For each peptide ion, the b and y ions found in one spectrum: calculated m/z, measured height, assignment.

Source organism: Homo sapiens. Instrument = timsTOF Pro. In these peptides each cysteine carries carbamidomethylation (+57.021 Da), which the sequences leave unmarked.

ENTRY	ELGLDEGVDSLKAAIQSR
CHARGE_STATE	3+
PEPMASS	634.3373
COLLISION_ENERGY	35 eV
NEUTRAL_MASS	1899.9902
[544.807, 71][y10^2] [574.331, 37][y5]
[594.341, 84][y11^2] [622.852, 100][y12^2]
[645.368, 43][y6] [687.373, 44][y13^2]
[744.886, 34][y14^2] [773.463, 37][y7]
[801.428, 61][y15^2] [829.939, 5][y16^2]
[886.547, 53][y8] [973.579, 58][y9]
[1088.606, 59][y10]

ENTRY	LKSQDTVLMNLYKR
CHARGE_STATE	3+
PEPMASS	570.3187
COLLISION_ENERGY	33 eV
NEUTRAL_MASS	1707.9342
[466.277, 100][y3] [572.304, 75][b5]
[579.361, 48][y4] [626.840, 64][y10^2]
[673.352, 44][b6] [693.404, 43][y5]
[772.420, 25][b7] [798.432, 57][y13^2]
[824.445, 47][y6] [885.504, 58][b8]
[937.529, 34][y7] [1016.544, 15][b9]
[1252.672, 17][y10]

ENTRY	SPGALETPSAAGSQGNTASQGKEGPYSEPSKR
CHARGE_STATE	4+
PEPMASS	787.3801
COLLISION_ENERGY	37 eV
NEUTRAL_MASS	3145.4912
[242.114, 71][b3] [313.151, 64][b4]
[426.235, 67][b5] [555.277, 40][b6]
[616.341, 72][y5] [656.325, 20][b7]
[703.373, 45][y6] [775.384, 41][y14^2]
[810.902, 100][y15^2] [840.410, 40][b9]
[861.426, 42][y16^2] [866.437, 29][y7]
[911.447, 40][b10] [918.448, 48][y17^2]
[946.958, 46][y18^2] [963.489, 46][y8]
[982.484, 35][b11] [1039.505, 30][b12]
[1118.533, 50][y22^2] [1149.553, 59][y10]
[1197.568, 65][y24^2] [1311.618, 6][b15]

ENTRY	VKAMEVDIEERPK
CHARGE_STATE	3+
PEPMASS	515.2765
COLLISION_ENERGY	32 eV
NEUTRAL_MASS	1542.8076
[529.309, 19][y4] [559.291, 17][b5]
[658.352, 100][y5] [658.359, 20][b6]
[722.877, 39][y12^2] [771.436, 47][y6]
[773.386, 55][b7] [886.463, 48][y7]
[886.470, 11][b8] [1114.574, 57][y9]

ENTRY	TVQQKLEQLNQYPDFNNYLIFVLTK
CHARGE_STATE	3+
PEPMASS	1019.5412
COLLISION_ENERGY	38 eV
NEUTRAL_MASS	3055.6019
[591.828, 32][b10^2] [607.381, 26][y5]
[655.857, 100][b11^2] [698.420, 30][b6]
[737.388, 58][b12^2] [785.915, 18][b13^2]
[792.427, 26][y13^2] [873.959, 23][y14^2]
[916.963, 23][b15^2] [937.988, 30][y15^2]
[955.521, 25][b8] [996.613, 13][y8]
[1031.005, 36][b17^2] [1068.605, 21][b9]
[1110.656, 9][y9] [1112.537, 28][b18^2]
[1169.079, 15][b19^2] [1224.699, 13][y10]
[1225.621, 20][b20^2] [1310.706, 19][b11]
[1473.770, 13][b12]

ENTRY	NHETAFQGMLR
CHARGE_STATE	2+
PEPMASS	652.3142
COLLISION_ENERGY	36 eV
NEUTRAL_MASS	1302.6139
[252.109, 100][b2] [476.265, 85][y4]
[482.199, 58][b4] [604.324, 47][y5]
[751.392, 76][y6] [822.429, 89][y7]
[828.363, 47][b7] [885.385, 68][b8]
[923.477, 45][y8] [1052.519, 84][y9]

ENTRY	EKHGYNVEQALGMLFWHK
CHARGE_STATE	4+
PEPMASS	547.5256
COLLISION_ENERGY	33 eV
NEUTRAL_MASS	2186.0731
[258.145, 60][b2] [284.172, 18][y2]
[470.251, 8][y3] [479.225, 69][b8^2]
[543.254, 50][b9^2] [578.773, 50][b10^2]
[617.319, 48][y4] [729.331, 40][b6]
[730.404, 60][y5] [861.444, 65][y6]
[918.465, 96][y7] [957.442, 31][b8]
[1031.550, 100][y8] [1085.501, 62][b9]
[1156.538, 50][b10]

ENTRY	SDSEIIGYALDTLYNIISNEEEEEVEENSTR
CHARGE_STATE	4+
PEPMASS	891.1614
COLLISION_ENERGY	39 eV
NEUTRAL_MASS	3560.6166
[363.199, 100][y3] [419.141, 55][b4]
[477.242, 59][y4] [532.225, 67][b5]
[606.284, 24][y5] [645.309, 50][b6]
[702.330, 43][b7] [735.327, 57][y6]
[834.395, 38][y7] [936.431, 65][b9]
[963.438, 37][y8] [1092.480, 45][y9]
[1092.482, 7][y18^2]

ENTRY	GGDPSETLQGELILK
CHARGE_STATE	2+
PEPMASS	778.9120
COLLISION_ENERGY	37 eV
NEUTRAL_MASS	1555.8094
[543.205, 78][b6] [672.429, 100][y6]
[757.336, 70][b8] [800.488, 64][y7]
[885.395, 61][b9] [913.572, 11][y8]
[1014.619, 58][y9]

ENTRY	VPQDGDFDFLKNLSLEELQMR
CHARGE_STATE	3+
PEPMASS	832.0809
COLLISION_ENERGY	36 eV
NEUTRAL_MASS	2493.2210
[547.302, 73][y4] [612.262, 81][b6]
[616.819, 70][y10^2] [676.345, 67][y5]
[745.370, 51][b13^2] [788.886, 86][b14^2]
[805.387, 12][y6] [874.358, 85][b8]
[918.471, 16][y7] [941.990, 72][y15^2]
[1005.503, 41][y8] [1021.426, 73][b9]
[1028.014, 68][y17^2] [1085.528, 81][y18^2]
[1134.510, 45][b10] [1149.557, 67][y19^2]
[1198.084, 100][y20^2] [1232.630, 44][y10]

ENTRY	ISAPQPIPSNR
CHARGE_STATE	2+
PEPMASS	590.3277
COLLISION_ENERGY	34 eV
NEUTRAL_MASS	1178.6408
[473.247, 51][y4] [586.331, 61][y5]
[683.383, 100][y6] [707.409, 51][b7]
[908.495, 42][y8] [1066.564, 22][y10]

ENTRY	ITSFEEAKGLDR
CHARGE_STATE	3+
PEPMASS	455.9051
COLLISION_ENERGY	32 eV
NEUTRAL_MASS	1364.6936
[460.251, 73][y4] [576.288, 100][y10^2]
[588.346, 55][y5] [596.298, 32][b11^2]
[626.812, 89][y11^2] [659.383, 13][y6]
[788.426, 19][y7] [917.469, 24][y8]

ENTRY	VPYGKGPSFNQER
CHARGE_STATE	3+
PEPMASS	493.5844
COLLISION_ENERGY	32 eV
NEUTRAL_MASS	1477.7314
[432.220, 48][y3] [439.212, 60][y7^2]
[531.770, 82][y9^2] [546.263, 40][y4]
[560.281, 64][y10^2] [641.812, 100][y11^2]
[690.339, 61][y12^2] [693.331, 45][y5]
[780.363, 46][y6] [877.416, 63][y7]
[933.483, 55][b9] [934.438, 66][y8]
[1119.554, 51][y10]